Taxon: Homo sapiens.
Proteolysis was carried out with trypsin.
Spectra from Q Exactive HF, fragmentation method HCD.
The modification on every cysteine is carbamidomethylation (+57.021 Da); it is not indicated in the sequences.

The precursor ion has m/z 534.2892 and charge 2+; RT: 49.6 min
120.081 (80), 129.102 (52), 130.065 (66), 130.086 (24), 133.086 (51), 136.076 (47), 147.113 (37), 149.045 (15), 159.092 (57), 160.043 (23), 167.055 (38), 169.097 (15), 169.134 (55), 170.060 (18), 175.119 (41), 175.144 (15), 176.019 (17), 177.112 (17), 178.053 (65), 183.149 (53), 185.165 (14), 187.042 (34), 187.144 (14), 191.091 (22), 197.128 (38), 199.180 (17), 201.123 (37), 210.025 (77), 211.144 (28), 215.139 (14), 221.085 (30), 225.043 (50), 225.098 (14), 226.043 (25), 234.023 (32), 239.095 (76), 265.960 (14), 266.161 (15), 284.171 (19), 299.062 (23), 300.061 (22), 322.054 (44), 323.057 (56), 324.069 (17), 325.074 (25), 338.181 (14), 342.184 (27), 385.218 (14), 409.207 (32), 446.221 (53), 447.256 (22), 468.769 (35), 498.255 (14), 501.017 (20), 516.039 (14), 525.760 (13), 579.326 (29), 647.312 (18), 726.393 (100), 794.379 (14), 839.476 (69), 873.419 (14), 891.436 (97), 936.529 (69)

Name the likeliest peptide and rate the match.
MPLFQIYR
P(correct): 99%

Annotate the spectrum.
y1 (175.119) | y2 (338.181) | y4 (579.326) | y5 (726.393) | y6 (839.476) | y7 (936.529) | y7++ (468.769) | b3 (342.184) | Imm-F (120.081) | Imm-Y (136.076)

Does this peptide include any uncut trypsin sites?
The peptide contains none.

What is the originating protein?
Protein DOP1B (DOP1B, Q9Y3R5), residues 2167 to 2174.

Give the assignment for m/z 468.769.
m/z 468.769, ion y7++, the last 7 residues (PLFQIYR), charge 2+.